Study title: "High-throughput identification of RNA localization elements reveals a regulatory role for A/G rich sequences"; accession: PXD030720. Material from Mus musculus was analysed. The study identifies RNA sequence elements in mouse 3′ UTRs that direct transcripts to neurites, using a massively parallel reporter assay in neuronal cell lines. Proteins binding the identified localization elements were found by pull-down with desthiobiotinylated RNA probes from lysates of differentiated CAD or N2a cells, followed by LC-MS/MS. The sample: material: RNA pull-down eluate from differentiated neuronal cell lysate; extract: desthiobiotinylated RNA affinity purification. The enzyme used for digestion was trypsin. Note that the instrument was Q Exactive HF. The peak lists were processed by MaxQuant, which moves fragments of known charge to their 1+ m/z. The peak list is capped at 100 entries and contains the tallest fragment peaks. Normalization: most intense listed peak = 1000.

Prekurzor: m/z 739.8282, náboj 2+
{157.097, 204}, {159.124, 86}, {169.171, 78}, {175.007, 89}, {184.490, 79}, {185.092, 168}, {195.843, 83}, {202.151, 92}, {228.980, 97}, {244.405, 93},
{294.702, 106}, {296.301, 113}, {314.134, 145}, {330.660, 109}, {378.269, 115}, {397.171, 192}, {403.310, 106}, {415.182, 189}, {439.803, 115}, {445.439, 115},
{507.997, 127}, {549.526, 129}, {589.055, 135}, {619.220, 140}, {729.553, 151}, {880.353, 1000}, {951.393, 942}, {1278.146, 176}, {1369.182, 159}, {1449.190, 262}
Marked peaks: {"157.10": "a2", "185.09": "b2", "314.13": "b3", "397.17": "b4-H2O", "415.18": "b4", "880.35": "y8", "951.39": "y9"}
Match: SPETIAGEEDTDSK [90%]
Modifications: none | Precursor mass error: -0.1 ppm | Intensity explained: 51% | Backbone bonds with an ion: 5 of 13 | Taxon: Mus musculus | Observed mass: 1477.642 Da | Residues the ladder does not order: S1-P2, G7-K14